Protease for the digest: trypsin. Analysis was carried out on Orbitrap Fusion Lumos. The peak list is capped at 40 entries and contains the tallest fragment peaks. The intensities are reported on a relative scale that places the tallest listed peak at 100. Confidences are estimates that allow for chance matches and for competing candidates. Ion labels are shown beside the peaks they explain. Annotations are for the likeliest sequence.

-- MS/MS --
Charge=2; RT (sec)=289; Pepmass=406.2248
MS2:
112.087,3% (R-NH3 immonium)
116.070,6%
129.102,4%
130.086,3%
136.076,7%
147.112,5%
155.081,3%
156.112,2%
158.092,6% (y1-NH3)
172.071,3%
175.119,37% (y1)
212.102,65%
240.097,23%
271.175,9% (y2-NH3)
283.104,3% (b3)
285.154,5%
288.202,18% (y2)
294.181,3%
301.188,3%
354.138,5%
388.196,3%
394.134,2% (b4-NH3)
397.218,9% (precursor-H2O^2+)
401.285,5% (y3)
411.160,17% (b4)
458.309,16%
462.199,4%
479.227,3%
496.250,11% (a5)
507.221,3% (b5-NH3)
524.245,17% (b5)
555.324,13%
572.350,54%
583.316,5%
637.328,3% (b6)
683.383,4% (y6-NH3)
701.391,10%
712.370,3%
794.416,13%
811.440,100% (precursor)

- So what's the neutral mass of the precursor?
  Neutral mass = 2 × (m/z − 1.00728) = 810.435 Da.

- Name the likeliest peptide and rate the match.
  [Gln->pyro-Glu]-QNGQLLR (confidence 98%)

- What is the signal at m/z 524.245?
  m/z 524.245 is due to b5, that is, the first 5 residues (QNGQL), charge 1+.

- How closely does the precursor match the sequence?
  The error is +0.3 ppm relative to the theoretical m/z of 406.2247.

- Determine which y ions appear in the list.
  y1, y2 and y3.

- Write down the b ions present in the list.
  b3, b4, b5 and b6.